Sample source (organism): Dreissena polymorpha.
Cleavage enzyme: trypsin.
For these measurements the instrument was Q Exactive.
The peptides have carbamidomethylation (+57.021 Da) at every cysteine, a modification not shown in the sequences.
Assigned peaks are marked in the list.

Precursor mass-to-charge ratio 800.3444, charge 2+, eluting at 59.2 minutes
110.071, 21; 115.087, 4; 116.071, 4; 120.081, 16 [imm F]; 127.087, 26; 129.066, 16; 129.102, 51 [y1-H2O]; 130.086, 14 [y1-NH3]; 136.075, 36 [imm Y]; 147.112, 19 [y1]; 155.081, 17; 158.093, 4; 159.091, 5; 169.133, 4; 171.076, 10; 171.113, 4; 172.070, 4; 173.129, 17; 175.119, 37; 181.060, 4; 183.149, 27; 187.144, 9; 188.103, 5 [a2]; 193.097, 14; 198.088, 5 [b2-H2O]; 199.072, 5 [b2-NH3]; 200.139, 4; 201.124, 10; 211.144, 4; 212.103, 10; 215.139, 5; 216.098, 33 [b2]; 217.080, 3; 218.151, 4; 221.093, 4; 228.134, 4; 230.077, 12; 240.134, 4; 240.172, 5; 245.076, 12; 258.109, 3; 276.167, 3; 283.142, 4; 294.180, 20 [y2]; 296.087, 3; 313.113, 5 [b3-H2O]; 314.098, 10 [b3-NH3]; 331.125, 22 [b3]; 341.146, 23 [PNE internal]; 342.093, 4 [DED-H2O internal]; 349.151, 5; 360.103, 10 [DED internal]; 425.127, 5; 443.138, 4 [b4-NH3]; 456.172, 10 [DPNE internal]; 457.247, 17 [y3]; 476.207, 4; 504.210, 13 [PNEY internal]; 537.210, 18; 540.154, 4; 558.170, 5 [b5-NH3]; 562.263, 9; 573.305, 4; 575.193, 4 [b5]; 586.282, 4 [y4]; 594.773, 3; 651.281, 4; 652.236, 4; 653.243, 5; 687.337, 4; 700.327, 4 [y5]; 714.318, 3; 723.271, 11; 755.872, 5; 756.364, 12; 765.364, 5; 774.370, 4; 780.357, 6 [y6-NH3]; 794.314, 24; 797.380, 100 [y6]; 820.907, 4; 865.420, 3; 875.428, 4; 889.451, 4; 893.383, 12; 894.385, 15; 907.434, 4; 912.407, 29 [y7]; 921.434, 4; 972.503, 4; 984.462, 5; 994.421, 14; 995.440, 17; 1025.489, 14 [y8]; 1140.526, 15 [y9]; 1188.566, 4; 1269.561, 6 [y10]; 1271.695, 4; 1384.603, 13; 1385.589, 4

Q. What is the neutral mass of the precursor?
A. It is 1598.674 Da, since (m/z − 1.00728) × 2 gives that value.

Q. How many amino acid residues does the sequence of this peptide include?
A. The peptide has 13 residues.

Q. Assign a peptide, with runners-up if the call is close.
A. TNDEDIDPNEYFK (confidence 99%)

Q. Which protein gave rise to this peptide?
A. Lysine--tRNA ligase (DPMN_170395, A0A9D4IE83), residues 44 to 56.

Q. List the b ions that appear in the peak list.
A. b2, b3 and b5.

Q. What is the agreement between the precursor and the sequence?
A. Compared with the calculated m/z (800.3441), the error amounts to +0.4 ppm.